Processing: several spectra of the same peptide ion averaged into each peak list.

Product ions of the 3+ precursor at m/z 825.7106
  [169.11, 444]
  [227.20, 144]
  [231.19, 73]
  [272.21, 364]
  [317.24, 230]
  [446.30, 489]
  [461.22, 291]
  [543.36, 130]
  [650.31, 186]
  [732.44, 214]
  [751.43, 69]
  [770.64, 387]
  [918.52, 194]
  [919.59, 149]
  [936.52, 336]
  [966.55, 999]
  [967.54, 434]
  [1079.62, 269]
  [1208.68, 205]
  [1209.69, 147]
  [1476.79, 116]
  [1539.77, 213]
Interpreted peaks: 317.24 = y3 | 732.44 = y6 | 966.55 = y8 | 1079.62 = y9 | 1208.68 = y10 | 1539.77 = y13 | 770.64 = y13++ | 169.11 = b2 | 446.30 = b4 | 543.36 = b5 | 272.21 = b5++ | 936.52 = b8 | 918.52 = b8-H2O | 967.54 = y8 13C | 1209.69 = y10 13C
Best candidate: PAYNPYTEPSM(+15.99)EIFSYHDGLK, probability 90%
Modified residues: oxidation on M11 | Molecular formula: C113H159N25O36S

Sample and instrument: In terms of species, the sample is from Zea mays. Fragmented by HCD. MS2 resolution: low (0.5 m/z tolerance).